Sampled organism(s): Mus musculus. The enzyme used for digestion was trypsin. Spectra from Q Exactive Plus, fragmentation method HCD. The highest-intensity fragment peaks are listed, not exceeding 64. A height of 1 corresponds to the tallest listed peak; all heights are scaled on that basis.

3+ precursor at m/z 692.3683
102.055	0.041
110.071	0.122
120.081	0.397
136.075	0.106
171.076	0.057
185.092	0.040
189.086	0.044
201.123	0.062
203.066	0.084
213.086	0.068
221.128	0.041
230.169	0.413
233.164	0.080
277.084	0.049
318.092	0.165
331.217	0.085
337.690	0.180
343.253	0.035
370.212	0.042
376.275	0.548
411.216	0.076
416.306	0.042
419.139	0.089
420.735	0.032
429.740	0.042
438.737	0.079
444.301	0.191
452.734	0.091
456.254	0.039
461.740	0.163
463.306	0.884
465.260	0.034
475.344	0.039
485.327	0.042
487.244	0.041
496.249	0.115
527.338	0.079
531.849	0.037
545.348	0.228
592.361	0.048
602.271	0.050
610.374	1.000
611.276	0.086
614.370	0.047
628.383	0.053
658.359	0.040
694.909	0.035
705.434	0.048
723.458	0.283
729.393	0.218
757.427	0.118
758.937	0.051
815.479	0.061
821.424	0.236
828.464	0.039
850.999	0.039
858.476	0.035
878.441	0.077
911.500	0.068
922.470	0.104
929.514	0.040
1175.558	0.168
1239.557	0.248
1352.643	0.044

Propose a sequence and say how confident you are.
  [TMT6plex]-TITM[Oxidation]ETSDDLLFSK[TMT6plex]: 0.99

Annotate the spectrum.
immonium E = 102.055, immonium F = 120.081, int(TS-H2O) = 171.076, int(TS) = 189.086, int(SD) = 203.066, whole tag = 230.169, int(M[Oxidation]E) = 277.084, int(SDD) = 318.092, b1 = 331.217, y1 = 376.275, a2 = 416.306, int(TSDD) = 419.139, b2 = 444.301, y2 = 463.306, b3-H2O = 527.338, b3 = 545.348, y3-H2O = 592.361, y3 = 610.374, b4-CH4SO = 628.383, y4 = 723.458, b5-CH4SO = 757.427, b5 = 821.424, b6-CH4SO = 858.476, b6 = 922.470, b9-CH4SO = 1175.558, b9 = 1239.557, b10 = 1352.643

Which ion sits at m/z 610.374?
What appears at m/z 610.374 is y3, namely the last 3 residues (FSK), charge 1+.

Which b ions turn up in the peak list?
b1, b2, b3, b5, b6, b9 and b10.

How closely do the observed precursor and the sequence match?
Calculated m/z 692.3709 implies an error of -3.8 ppm.